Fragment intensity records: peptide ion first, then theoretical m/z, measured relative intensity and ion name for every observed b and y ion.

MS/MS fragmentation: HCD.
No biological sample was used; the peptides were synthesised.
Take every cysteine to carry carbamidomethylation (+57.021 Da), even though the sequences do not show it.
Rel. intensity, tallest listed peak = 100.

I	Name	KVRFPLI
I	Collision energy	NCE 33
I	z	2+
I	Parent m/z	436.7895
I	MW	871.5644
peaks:
132.102 | 55 (y1)
228.171 | 2 (b2)
245.186 | 7 (y2)
266.174 | 12 (b4 2+)
314.700 | 88 (b5 2+)
342.239 | 13 (y3)
371.242 | 68 (b6 2+)
384.272 | 16 (b3)
489.307 | 9 (y4)
531.340 | 34 (b4)
628.393 | 15 (b5)
645.408 | 56 (y5)
741.477 | 76 (b6)
744.477 | 100 (y6)

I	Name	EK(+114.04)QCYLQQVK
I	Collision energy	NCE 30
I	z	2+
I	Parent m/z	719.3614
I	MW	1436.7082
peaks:
147.113 | 46 (y1)
246.181 | 43 (y2)
372.188 | 36 (b2)
374.240 | 39 (y3)
500.246 | 25 (b3)
502.298 | 51 (y4)
615.382 | 55 (y5)
646.309 | 5 (b9 2+)
654.840 | 11 (y9 2+)
778.446 | 62 (y6)
936.424 | 11 (b6)
938.476 | 100 (y7)
1064.483 | 5 (b7)
1066.535 | 97 (y8)
1291.610 | 5 (b9)

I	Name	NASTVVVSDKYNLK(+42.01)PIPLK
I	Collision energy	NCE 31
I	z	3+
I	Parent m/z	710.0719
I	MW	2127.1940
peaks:
147.113 | 29 (y1)
186.087 | 53 (b2)
260.197 | 11 (y2)
284.197 | 14 (y5 2+)
357.250 | 100 (y3)
567.386 | 53 (y5)
572.304 | 4 (b6)
628.392 | 13 (y10 2+)
685.906 | 12 (y11 2+)
729.422 | 32 (y12 2+)
737.492 | 7 (y6)
778.956 | 60 (y13 2+)
828.490 | 74 (y14 2+)
850.576 | 6 (y7)
878.024 | 22 (y15 2+)
928.548 | 33 (y16 2+)
964.619 | 22 (y8)
972.064 | 55 (y17 2+)
1127.682 | 25 (y9)
1370.804 | 11 (y11)
1457.836 | 20 (y12)
1556.905 | 6 (y13)

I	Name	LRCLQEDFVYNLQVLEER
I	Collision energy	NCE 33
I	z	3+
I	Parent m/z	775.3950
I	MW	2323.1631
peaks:
175.119 | 26 (y1)
270.192 | 5 (b2)
273.648 | 1 (y4 2+)
304.162 | 38 (y2)
336.187 | 3 (b5 2+)
387.211 | 1 (y6 2+)
400.708 | 3 (b6 2+)
430.223 | 5 (b3)
433.204 | 24 (y3)
458.221 | 16 (b7 2+)
531.755 | 15 (b8 2+)
543.307 | 11 (b4)
546.288 | 52 (y4)
581.290 | 7 (b9 2+)
645.357 | 61 (y5)
662.821 | 3 (b10 2+)
671.366 | 19 (b5)
719.843 | 2 (b11 2+)
773.415 | 74 (y6)
776.385 | 7 (b12 2+)
800.408 | 11 (b6)
886.499 | 44 (y7)
915.435 | 100 (b7)
1000.542 | 53 (y8)
1062.504 | 67 (b8)
1161.572 | 51 (b9)
1163.605 | 66 (y9)
1262.674 | 8 (y10)
1324.635 | 10 (b10)
1409.742 | 1 (y11)
1438.678 | 10 (b11)
1524.769 | 4 (y12)
1551.762 | 2 (b12)

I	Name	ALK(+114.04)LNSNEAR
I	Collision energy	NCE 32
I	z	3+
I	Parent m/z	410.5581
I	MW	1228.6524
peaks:
175.119 | 68 (y1)
185.128 | 33 (b2)
214.137 | 3 (b3 2+)
245.124 | 9 (y4 2+)
246.156 | 100 (y2)
375.199 | 72 (y3)
427.266 | 45 (b3)
489.242 | 75 (y4)
523.273 | 11 (y8 2+)
540.350 | 12 (b4)
576.274 | 97 (y5)
654.393 | 4 (b5)
690.317 | 100 (y6)
741.425 | 2 (b6)
803.401 | 54 (y7)
1045.538 | 2 (y8)

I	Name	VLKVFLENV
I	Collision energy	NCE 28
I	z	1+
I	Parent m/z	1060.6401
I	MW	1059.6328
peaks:
213.160 | 7 (b2)
232.129 | 5 (y2)
341.255 | 33 (b3)
361.172 | 9 (y3)
440.323 | 100 (b4)
474.256 | 7 (y4)
587.392 | 77 (b5)
621.324 | 26 (y5)
700.476 | 98 (b6)
720.393 | 12 (y6)
829.518 | 88 (b7)
848.488 | 40 (y7)
943.561 | 46 (b8)
961.572 | 21 (y8)

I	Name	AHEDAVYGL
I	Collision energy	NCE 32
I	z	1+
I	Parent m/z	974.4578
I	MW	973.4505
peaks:
209.103 | 52 (b2)
338.146 | 31 (b3)
352.187 | 4 (y3)
453.173 | 45 (b4)
524.210 | 100 (b5)
623.278 | 81 (b6)
786.342 | 16 (b7)
843.363 | 9 (b8)

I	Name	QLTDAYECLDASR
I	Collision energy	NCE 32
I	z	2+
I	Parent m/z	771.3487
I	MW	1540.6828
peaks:
175.119 | 12 (y1)
242.150 | 17 (b2)
262.151 | 8 (y2)
333.188 | 42 (y3)
343.198 | 6 (b3)
448.215 | 19 (y4)
458.225 | 1 (b4)
529.262 | 4 (b5)
561.299 | 14 (y5)
721.330 | 44 (y6)
850.372 | 68 (y7)
1013.436 | 81 (y8)
1084.473 | 55 (y9)
1199.500 | 48 (y10)
1300.547 | 100 (y11)
1413.631 | 5 (y12)

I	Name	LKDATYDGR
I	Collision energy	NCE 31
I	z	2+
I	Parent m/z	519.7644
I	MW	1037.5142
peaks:
175.119 | 2 (y1)
232.140 | 24 (y2)
242.186 | 11 (b2)
347.167 | 2 (y3)
357.213 | 6 (b3)
463.222 | 28 (y8 2+)
510.231 | 6 (y4)
611.278 | 15 (y5)
682.315 | 25 (y6)
797.342 | 100 (y7)
807.388 | 2 (b7)
925.437 | 4 (y8)

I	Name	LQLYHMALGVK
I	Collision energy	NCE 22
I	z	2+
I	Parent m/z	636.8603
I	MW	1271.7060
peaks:
147.113 | 21 (y1)
242.150 | 79 (b2)
303.203 | 14 (y3)
355.234 | 36 (b3)
487.324 | 7 (y5)
516.289 | 43 (y9 2+)
518.297 | 7 (b4)
580.318 | 36 (y10 2+)
655.356 | 7 (b5)
755.423 | 43 (y7)
918.487 | 57 (y8)
970.518 | 14 (b8)
1031.571 | 100 (y9)
1126.608 | 21 (b10)

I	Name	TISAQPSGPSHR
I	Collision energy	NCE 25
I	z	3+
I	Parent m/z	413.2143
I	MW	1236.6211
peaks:
175.119 | 4 (y1)
215.139 | 23 (b2)
248.635 | 4 (y4 2+)
277.146 | 4 (y5 2+)
302.171 | 2 (b3)
312.178 | 1 (y2)
320.662 | 1 (y6 2+)
369.188 | 38 (y7 2+)
399.210 | 2 (y3)
433.217 | 5 (y8 2+)
468.736 | 3 (y9 2+)
496.263 | 11 (y4)
501.267 | 3 (b5)
512.252 | 42 (y10 2+)
553.284 | 17 (y5)
568.794 | 2 (y11 2+)
640.316 | 10 (y6)
737.369 | 100 (y7)
865.427 | 2 (y8)

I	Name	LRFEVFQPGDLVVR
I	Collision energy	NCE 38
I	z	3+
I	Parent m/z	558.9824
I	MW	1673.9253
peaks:
175.119 | 16 (y1)
270.192 | 4 (b2)
273.655 | 1 (b4 2+)
274.187 | 6 (y2)
373.256 | 8 (y3)
378.224 | 14 (y7 2+)
417.261 | 2 (b3)
486.340 | 33 (y4)
546.303 | 51 (b4)
601.367 | 11 (y5)
645.372 | 62 (b5)
658.388 | 31 (y6)
755.441 | 100 (y7)
792.440 | 28 (b6)
883.500 | 3 (y8)
920.499 | 12 (b7)

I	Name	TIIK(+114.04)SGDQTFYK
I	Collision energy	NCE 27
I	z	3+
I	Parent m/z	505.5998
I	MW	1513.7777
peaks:
147.113 | 5 (y1)
215.139 | 25 (b2)
310.176 | 8 (y2)
328.223 | 1 (b3)
457.245 | 5 (y3)
558.292 | 6 (y4)
594.288 | 30 (y9 2+)
650.830 | 100 (y10 2+)
686.351 | 5 (y5)
707.372 | 4 (y11 2+)
801.378 | 3 (y6)
858.399 | 10 (y7)
945.431 | 42 (y8)
1187.569 | 3 (y9)

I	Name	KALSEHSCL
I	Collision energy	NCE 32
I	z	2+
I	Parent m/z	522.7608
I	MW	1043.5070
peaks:
132.102 | 7 (y1)
200.139 | 17 (b2)
292.133 | 47 (y2)
313.223 | 13 (b3)
333.682 | 21 (b6 2+)
377.198 | 19 (b7 2+)
379.165 | 14 (y3)
400.255 | 4 (b4)
457.213 | 27 (b8 2+)
516.224 | 44 (y4)
529.298 | 16 (b5)
645.266 | 11 (y5)
666.357 | 36 (b6)
732.298 | 56 (y6)
753.389 | 27 (b7)
845.382 | 77 (y7)
913.420 | 7 (b8)
916.419 | 100 (y8)